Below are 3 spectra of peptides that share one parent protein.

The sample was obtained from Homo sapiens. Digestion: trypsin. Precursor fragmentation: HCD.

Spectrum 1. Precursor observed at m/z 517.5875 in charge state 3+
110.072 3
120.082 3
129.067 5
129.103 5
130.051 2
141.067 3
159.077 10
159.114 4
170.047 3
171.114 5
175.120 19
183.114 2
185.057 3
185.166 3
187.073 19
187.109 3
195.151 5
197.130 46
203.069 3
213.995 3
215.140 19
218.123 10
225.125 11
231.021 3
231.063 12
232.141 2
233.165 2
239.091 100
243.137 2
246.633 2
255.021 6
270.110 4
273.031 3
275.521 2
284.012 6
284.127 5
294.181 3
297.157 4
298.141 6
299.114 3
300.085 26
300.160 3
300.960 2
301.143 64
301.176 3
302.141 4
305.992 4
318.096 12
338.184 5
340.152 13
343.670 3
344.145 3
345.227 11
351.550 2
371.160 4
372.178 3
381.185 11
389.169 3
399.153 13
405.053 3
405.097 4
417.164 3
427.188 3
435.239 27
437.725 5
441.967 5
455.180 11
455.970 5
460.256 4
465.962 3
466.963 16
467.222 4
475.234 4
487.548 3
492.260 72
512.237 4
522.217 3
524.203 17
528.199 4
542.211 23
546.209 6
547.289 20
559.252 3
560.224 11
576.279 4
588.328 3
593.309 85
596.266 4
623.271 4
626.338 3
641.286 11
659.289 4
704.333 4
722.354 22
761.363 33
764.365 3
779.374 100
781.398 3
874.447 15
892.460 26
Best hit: EIDDSVLGQ(deam)TGPYR
Conf.: 0.99
Explained peaks: 175.120 [y1] | 338.184 [y2] | 435.239 [y3] | 218.123 [y3(2+)] | 492.260 [y4] | 246.633 [y4(2+)] | 593.309 [y5] | 297.157 [y5(2+)] | 722.354 [y6] | 779.374 [y7] | 892.460 [y8] | 243.137 [b2] | 560.224 [b5] | 659.289 [b6] | 475.234 [y4-NH3] | 576.279 [y5-NH3] | 704.333 [y6-H2O] | 761.363 [y7-H2O] | 381.185 [y7-H2O(2+)] | 874.447 [y8-H2O] | 437.725 [y8-H2O(2+)] | 225.125 [b2-H2O] | 340.152 [b3-H2O] | 455.180 [b4-H2O] | 542.211 [b5-H2O] | 641.286 [b6-H2O] | 215.140 [a2] | 141.067 [int TG-H2O] | 159.077 [int TG] | 159.114 [int SV-CO] | 171.114 [int LG] | 185.057 [int DS-H2O] | 187.073 [int GQ(deam)] | 187.109 [int SV] | 203.069 [int DS] | 231.063 [int DD] | 300.085 [int DDS-H2O] | 300.160 [int LGQ(deam)] | 318.096 [int DDS] | 344.145 [int IDD] | 417.164 [int DDSV]

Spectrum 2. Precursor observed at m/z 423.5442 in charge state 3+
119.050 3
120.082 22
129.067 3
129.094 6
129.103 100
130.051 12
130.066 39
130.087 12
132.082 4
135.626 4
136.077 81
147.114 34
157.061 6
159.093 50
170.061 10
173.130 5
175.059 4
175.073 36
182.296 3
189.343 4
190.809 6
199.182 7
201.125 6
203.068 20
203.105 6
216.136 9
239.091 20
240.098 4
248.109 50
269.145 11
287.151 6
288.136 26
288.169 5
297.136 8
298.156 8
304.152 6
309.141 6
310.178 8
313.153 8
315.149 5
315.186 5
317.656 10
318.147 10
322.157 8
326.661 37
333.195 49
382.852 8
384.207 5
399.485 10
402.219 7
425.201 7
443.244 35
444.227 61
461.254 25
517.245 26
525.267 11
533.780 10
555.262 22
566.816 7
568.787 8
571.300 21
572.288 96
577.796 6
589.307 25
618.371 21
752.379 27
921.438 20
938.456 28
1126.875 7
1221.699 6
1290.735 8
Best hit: DSKWYQQWK
Conf.: 0.99
Explained peaks: 147.114 [y1] | 333.195 [y2] | 461.254 [y3] | 752.379 [y5] | 938.456 [y6] | 533.780 [y7(2+)] | 203.068 [b2] | 517.245 [b4] | 129.103 [y1-H2O] | 130.087 [y1-NH3] | 315.186 [y2-H2O] | 443.244 [y3-H2O] | 444.227 [y3-NH3] | 571.300 [y4-H2O] | 572.288 [y4-NH3] | 921.438 [y6-NH3] | 525.267 [y7-NH3(2+)] | 568.787 [y8-NH3(2+)] | 313.153 [b3-H2O] | 175.073 [a2] | 216.136 [int SK] | 287.151 [int QW-CO] | 315.149 [int QW] | 384.207 [int SKW-H2O] | 402.219 [int SKW] | 136.077 [imm(Y)] | 159.093 [imm(W)]

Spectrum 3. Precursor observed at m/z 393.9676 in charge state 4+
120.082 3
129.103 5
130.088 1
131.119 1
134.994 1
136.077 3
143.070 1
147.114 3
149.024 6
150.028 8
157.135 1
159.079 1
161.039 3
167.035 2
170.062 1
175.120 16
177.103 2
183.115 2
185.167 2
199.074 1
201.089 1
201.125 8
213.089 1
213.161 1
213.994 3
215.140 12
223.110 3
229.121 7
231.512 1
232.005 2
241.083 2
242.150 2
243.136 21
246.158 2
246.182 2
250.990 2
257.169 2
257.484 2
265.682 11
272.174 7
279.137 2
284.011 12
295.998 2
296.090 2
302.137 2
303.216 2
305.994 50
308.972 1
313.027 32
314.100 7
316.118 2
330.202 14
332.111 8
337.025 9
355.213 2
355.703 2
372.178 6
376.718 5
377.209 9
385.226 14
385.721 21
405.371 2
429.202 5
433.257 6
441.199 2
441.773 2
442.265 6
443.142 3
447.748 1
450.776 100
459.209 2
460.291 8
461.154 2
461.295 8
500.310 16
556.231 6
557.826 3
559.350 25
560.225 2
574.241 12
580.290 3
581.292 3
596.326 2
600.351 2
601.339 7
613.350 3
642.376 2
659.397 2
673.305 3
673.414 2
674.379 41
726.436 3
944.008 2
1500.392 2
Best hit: LEESDVLQEARRK
Conf.: 0.99
Explained peaks: 147.114 [y1] | 303.216 [y2] | 265.682 [y4(2+)] | 659.397 [y5] | 330.202 [y5(2+)] | 450.776 [y7(2+)] | 500.310 [y8(2+)] | 557.826 [y9(2+)] | 601.339 [y10(2+)] | 243.136 [b2] | 372.178 [b3] | 459.209 [b4] | 574.241 [b5] | 673.305 [b6] | 129.103 [y1-H2O] | 130.088 [y1-NH3] | 257.169 [y4-NH3(2+)] | 642.376 [y5-NH3] | 385.226 [y6-H2O(2+)] | 385.721 [y6-NH3(2+)] | 441.773 [y7-H2O(2+)] | 442.265 [y7-NH3(2+)] | 441.199 [b4-H2O] | 556.231 [b5-H2O] | 215.140 [a2] | 185.167 [int VL-CO] | 201.089 [int EA] | 213.161 [int VL] | 242.150 [int LQ] | 302.137 [int SDV] | 314.100 [int ESD-H2O] | 332.111 [int ESD] | 461.154 [int EESD]

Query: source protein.
Mitochondrial import inner membrane translocase subunit TIM44 (TIMM44, O43615).

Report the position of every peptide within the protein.
LEESDVLQEARRK (91-103), EIDDSVLGQTGPYR (189-202), DSKWYQQWK (238-246).

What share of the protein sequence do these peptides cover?
Coverage = 36/452 residues = 8%.